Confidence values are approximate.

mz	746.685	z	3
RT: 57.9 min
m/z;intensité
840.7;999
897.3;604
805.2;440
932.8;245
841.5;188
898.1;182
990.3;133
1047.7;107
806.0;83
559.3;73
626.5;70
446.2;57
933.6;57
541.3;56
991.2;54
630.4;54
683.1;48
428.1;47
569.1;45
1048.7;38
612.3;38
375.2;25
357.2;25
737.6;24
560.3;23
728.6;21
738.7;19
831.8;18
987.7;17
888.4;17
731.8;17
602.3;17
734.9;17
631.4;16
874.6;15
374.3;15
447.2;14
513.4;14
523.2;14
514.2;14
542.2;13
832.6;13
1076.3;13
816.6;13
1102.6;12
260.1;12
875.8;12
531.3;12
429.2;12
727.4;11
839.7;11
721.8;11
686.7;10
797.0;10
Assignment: SGDDALADEIDDQYKIDINK (confident, 99%)
PTMs: none
Explained intensity: 76%
Bonds covered: 9 of 19
Residues whose order the peaks leave open: S1-G2, D8-E9, D12-K20
Explained peaks: b4 at 375.2, b5-18 at 428.1, b5-18 13C at 429.2, b5 at 446.2, b5 13C at 447.2, b6-18 at 541.3, b6-18 13C at 542.2, b6 at 559.3, b6 13C at 560.3, y9^2 at 569.1, b7-18 at 612.3, y10^2 at 626.5, b7 at 630.4, b7 13C at 631.4, y11^2 at 683.1, y13^2 at 805.2, y14^2 at 840.7, y15^2 at 897.3, y16^2 at 932.8, y17^2 at 990.3, y18^2 at 1047.7

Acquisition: The peptides result from digestion with trypsin. Fragmentation: CID; instrument: LTQ Orbitrap Velos. Low-resolution MS/MS; allow 0.5 m/z on fragment masses.